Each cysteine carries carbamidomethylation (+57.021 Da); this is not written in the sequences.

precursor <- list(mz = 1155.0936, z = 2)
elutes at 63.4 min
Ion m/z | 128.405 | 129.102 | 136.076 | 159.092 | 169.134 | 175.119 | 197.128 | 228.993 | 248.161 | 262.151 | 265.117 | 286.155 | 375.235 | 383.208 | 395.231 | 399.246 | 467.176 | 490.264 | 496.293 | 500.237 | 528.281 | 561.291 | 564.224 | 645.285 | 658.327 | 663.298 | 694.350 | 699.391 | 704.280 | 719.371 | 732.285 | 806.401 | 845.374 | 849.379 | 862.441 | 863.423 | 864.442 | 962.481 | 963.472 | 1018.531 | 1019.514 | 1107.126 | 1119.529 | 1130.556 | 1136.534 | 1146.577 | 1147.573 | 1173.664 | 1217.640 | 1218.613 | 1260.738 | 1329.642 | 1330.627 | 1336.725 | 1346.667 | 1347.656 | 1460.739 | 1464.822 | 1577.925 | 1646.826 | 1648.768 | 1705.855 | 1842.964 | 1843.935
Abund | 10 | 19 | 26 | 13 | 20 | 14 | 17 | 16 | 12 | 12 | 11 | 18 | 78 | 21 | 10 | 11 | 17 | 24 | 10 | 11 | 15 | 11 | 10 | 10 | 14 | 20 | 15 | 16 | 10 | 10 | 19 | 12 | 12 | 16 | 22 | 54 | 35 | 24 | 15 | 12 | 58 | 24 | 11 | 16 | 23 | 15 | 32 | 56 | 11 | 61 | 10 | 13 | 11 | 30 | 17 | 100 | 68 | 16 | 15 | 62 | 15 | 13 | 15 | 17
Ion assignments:
| m/z | ion |
|---|---|
| 129.102 | y1-H2O |
| 136.076 | imm(Y) |
| 248.161 | y2 |
| 395.231 | y3 |
| 658.327 | b12-NH3²⁺ |
| 694.350 | y6 |
| 732.285 | b7 |
| 845.374 | b8 |
| 864.442 | y8 |
| 1136.534 | b10 |
| 1146.577 | prec-NH3²⁺ |
| 1173.664 | y11 |
| 1336.725 | y12 |
| 1464.822 | y13 |
| 1577.925 | y14 |
| 1843.935 | b17 |
Ranked matches:
1) AMEEDGVLKYPVIAVNNAFTK - 90%
PTMs: none | Calculated mass: 2308.1773 Da | Mass error: -2.0 ppm | Backbone bonds with an ion: 9 of 20

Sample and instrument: Sample conditions: organism: Metallosphaera javensis; material: whole cells; treatment: none (host monoculture). The protease used was trypsin. MS2 spectra: HCD, acquired on Orbitrap Exploris 480.